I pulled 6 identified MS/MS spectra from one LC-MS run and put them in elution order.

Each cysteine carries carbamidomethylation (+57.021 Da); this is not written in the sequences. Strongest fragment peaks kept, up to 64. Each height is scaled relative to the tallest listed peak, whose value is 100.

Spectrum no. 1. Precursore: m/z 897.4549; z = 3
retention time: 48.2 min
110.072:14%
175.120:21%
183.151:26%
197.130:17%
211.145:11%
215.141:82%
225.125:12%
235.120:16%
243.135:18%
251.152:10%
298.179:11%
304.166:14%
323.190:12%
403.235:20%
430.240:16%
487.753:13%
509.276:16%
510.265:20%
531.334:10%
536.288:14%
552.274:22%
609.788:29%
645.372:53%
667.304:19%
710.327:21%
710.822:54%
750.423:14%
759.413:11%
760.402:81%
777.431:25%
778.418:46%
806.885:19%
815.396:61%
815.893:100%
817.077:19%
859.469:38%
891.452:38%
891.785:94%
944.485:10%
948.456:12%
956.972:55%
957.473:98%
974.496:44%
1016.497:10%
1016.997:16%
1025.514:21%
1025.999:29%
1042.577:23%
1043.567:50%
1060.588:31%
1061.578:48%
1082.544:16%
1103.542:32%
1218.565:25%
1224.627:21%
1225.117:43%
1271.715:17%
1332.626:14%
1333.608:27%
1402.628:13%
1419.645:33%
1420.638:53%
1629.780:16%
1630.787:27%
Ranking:
* EIGNLLHPSVPISN(deam)DEDVDNKVER	very strong
Elemental formula: C114H184N32O43; Theoretical neutral mass: 2689.3195 Da; Error: +8.7 ppm; Residues whose order the peaks leave open: E1-I2, G3-L5, P8-V10, P11-I12
Labelled peaks:
175.12	y1
304.17	y2
403.24	y3
531.33	y4
645.37	y5
323.19	y5 2+
760.40	y6
859.47	y7
430.24	y7 2+
974.50	y8
487.75	y8 2+
1103.54	y9
552.27	y9 2+
1218.57	y10
609.79	y10 2+
1333.61	y11
667.30	y11 2+
1420.64	y12
710.82	y12 2+
1630.79	y14
815.89	y14 2+
957.47	y17 2+
1026.00	y18 2+
1082.54	y19 2+
1224.63	y22 2+
243.14	b2
777.43	b7
1060.59	b10
1402.63	y12-H2O
806.89	y14-H2O 2+
948.46	y17-H2O 2+
1017.00	y18-H2O 2+
225.13	b2-H2O
509.28	b5-H2O
510.27	b5-NH3
759.41	b7-H2O
944.49	b9-NH3
1042.58	b10-H2O
1043.57	b10-NH3
956.97	b18-H2O 2+
215.14	a2
891.45	parent-H2O 3+
891.79	parent-NH3 3+
183.15	internal-PI-CO
197.13	internal-VP
211.15	internal-PI
235.12	internal-HP
251.15	internal-LH
298.18	internal-PIS
110.07	Imm-H

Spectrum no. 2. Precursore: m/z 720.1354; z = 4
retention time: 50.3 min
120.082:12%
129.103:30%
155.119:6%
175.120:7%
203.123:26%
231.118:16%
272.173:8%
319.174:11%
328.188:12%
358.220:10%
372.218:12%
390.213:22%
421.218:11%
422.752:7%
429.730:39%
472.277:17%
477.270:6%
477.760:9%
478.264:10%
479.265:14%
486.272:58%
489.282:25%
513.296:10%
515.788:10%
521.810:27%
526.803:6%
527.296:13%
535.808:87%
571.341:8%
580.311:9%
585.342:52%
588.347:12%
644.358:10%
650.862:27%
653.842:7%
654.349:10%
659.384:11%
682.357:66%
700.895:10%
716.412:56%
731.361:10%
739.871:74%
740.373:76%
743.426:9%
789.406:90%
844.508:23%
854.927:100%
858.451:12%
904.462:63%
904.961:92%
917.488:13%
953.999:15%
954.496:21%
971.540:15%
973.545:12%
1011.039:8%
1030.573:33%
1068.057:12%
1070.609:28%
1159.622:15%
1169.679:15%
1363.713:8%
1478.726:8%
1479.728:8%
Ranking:
* KKYSHVDLVVMVDGFEGEKGAVVAGSR	very strong
Elemental formula: C127H205N35O39S; Theoretical neutral mass: 2876.4855 Da; Error: +9.4 ppm; Residues whose order the peaks leave open: Y3-H5, G25-S26
Labelled peaks:
175.12	y1
319.17	y3
390.21	y4
489.28	y5
588.35	y6
659.38	y7
716.41	y8
844.51	y9
422.75	y9 2+
973.55	y10
1030.57	y11
515.79	y11 2+
1159.62	y12
580.31	y12 2+
653.84	y13 2+
1363.71	y14
682.36	y14 2+
1478.73	y15
739.87	y15 2+
789.41	y16 2+
854.93	y17 2+
904.46	y18 2+
954.00	y19 2+
1068.06	y21 2+
129.10	b2 2+
644.36	b5
743.43	b6
372.22	b6 2+
858.45	b7
429.73	b7 2+
971.54	b8
486.27	b8 2+
1070.61	b9
535.81	b9 2+
1169.68	b10
585.34	b10 2+
650.86	b11 2+
731.36	y15-NH3 2+
421.22	b7-NH3 2+
477.27	b8-H2O 2+
477.76	b8-NH3 2+
526.80	b9-H2O 2+
527.30	b9-NH3 2+
203.12	internal-VM-CO
231.12	internal-VM
328.19	internal-VDL
120.08	Imm-F
478.26	b8-NH3 2+ isotope
654.35	y13 2+ isotope
740.37	y15 2+ isotope
904.96	y18 2+ isotope
954.50	y19 2+ isotope
1479.73	y15 isotope

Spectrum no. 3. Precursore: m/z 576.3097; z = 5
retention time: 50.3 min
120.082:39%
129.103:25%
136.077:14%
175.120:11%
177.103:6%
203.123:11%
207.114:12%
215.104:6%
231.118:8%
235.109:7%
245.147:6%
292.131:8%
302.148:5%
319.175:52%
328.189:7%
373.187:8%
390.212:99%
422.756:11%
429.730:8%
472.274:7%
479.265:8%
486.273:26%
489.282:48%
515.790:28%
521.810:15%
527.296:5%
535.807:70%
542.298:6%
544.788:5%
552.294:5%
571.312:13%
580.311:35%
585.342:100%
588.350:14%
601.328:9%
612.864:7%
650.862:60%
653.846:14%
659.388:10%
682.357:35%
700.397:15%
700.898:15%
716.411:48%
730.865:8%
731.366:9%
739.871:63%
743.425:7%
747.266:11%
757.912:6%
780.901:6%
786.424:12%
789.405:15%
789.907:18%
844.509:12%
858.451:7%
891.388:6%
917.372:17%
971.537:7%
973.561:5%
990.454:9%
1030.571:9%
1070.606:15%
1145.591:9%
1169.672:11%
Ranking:
* KKYSHVDLVVMVDGFEGEKGAVVAGSR	very strong
Elemental formula: C127H205N35O39S; Theoretical neutral mass: 2876.4855 Da; Error: +9.3 ppm; Residues whose order the peaks leave open: Y3-V6, G17-E18, G25-S26
Labelled peaks:
175.12	y1
319.18	y3
390.21	y4
489.28	y5
245.15	y5 2+
588.35	y6
659.39	y7
716.41	y8
844.51	y9
422.76	y9 2+
1030.57	y11
515.79	y11 2+
580.31	y12 2+
653.85	y13 2+
682.36	y14 2+
739.87	y15 2+
789.41	y16 2+
129.10	b2 2+
743.43	b6
858.45	b7
429.73	b7 2+
971.54	b8
486.27	b8 2+
1070.61	b9
535.81	b9 2+
1169.67	b10
585.34	b10 2+
650.86	b11 2+
700.40	b12 2+
757.91	b13 2+
786.42	b14 2+
1145.59	b21 2+
302.15	y3-NH3
373.19	y4-NH3
571.31	y12-H2O 2+
730.87	y15-H2O 2+
527.30	b9-NH3 2+
203.12	internal-VM-CO
215.10	internal-VD
231.12	internal-VM
328.19	internal-VDL
120.08	Imm-F
136.08	Imm-Y
700.90	b12 2+ isotope
731.37	y15-H2O 2+ isotope
789.91	y16 2+ isotope

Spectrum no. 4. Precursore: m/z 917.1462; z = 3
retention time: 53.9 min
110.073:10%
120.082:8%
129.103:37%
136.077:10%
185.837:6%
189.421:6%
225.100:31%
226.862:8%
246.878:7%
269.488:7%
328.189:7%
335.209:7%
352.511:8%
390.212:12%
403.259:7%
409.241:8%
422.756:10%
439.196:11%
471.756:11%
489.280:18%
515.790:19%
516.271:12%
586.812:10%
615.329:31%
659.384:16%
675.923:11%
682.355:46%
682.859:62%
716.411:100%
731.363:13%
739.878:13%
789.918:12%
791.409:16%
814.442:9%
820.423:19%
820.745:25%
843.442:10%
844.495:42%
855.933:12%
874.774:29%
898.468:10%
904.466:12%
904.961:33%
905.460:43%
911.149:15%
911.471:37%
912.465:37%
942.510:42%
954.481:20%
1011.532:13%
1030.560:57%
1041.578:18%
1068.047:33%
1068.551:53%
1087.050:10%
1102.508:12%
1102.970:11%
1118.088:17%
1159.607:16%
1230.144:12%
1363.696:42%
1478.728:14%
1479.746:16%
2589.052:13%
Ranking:
* KYSHVDLVVMVDGFEGEKGAVVAGSR	very strong
Elemental formula: C121H193N33O38S; Theoretical neutral mass: 2748.3905 Da; Error: +9.5 ppm; Residues whose order the peaks leave open: K1-V5, D6-L7, G13-F14, G16-E17, A20-V21, A23-R26
Labelled peaks:
390.21	y4
489.28	y5
659.38	y7
716.41	y8
844.50	y9
422.76	y9 2+
1030.56	y11
515.79	y11 2+
1159.61	y12
1363.70	y14
682.36	y14 2+
1478.73	y15
739.88	y15 2+
904.47	y18 2+
1068.05	y21 2+
615.33	b5
843.44	b7
942.51	b8
471.76	b8 2+
1041.58	b9
586.81	b10 2+
731.36	y15-NH3 2+
911.15	parent-H2O 3+
911.47	parent-NH3 3+
225.10	internal-SH
328.19	internal-VDL
439.20	internal-SHVD
110.07	Imm-H
120.08	Imm-F
136.08	Imm-Y
682.86	y14 2+ isotope
1068.55	y21 2+ isotope

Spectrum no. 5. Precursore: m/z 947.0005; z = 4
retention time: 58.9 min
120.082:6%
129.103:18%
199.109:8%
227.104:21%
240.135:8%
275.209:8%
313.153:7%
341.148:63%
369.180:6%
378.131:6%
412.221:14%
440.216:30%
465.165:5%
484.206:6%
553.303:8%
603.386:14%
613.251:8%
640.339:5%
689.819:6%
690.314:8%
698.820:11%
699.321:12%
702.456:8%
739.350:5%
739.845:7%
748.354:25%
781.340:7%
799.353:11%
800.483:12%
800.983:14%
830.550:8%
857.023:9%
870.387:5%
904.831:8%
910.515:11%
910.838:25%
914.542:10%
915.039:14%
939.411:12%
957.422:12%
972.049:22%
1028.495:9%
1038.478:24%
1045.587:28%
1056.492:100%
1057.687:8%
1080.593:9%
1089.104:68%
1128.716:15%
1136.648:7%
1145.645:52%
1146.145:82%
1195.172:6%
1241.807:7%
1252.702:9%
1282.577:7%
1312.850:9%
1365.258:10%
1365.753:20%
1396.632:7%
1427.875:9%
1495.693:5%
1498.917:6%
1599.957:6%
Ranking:
* KEPVGDDESVPENVLSFDDLTADALANLKVSQIKK	very strong
Elemental formula: C165H270N42O59; Theoretical neutral mass: 3783.9418 Da; Error: +8.2 ppm; Residues whose order the peaks leave open: K1-E8, P11-E12, N27-L28, S31-I33
Labelled peaks:
275.21	y2
603.39	y5
702.46	y6
830.55	y7
1057.69	y9
1128.72	y10
1241.81	y11
1312.85	y12
1427.88	y13
1498.92	y14
1599.96	y15
800.48	y15 2+
857.02	y16 2+
914.54	y17 2+
972.05	y18 2+
1045.59	y19 2+
1089.10	y20 2+
1145.65	y21 2+
1195.17	y22 2+
1365.26	y25 2+
870.39	b8
957.42	b9
1056.49	b10
1282.58	b12
1396.63	b13
698.82	b13 2+
1495.69	b14
748.35	b14 2+
129.10	y1-H2O
1080.59	y20-NH3 2+
1136.65	y21-H2O 2+
240.14	b2-H2O
939.41	b9-H2O
1038.48	b10-H2O
689.82	b13-H2O 2+
690.31	b13-NH3 2+
739.35	b14-H2O 2+
739.85	b14-NH3 2+
1028.50	a10
199.11	internal-EP-CO
227.10	internal-EP
341.15	internal-PEN
369.18	internal-PVGD
378.13	internal-FDD
440.22	internal-VPEN
465.17	internal-SFDD
484.21	internal-PVGDD
553.30	internal-PENVL
613.25	internal-PVGDDE
640.34	internal-PENVLS
120.08	Imm-F
699.32	b13 2+ isotope
800.98	y15 2+ isotope
915.04	y17 2+ isotope
1146.15	y21 2+ isotope
1365.75	y25 2+ isotope

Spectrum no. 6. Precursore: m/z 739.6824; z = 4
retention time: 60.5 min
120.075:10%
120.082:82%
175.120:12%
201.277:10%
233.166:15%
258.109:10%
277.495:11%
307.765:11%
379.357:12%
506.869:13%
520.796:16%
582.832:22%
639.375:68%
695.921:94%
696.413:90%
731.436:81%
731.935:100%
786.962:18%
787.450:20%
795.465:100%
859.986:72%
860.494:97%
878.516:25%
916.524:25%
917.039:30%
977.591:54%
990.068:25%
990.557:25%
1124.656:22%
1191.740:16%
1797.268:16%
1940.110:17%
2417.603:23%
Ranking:
* GYFLKGVLVFLEQALIQYALRTLGSR	strong
Elemental formula: C140H223N35O35; Theoretical neutral mass: 2954.6746 Da; Error: +8.8 ppm; Residues whose order the peaks leave open: G1-L8, Q17-S25
Labelled peaks:
175.12	y1
582.83	y10 2+
639.38	y11 2+
695.92	y12 2+
731.44	y13 2+
795.47	y14 2+
859.99	y15 2+
916.52	y16 2+
990.07	y17 2+
878.52	b8
977.59	b9
1124.66	b10
258.11	internal-EQ
120.08	Imm-F
731.94	y13 2+ isotope
860.49	y15 2+ isotope

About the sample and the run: Species of origin: Homo sapiens. Digestion was done with trypsin. Fragmentation = HCD.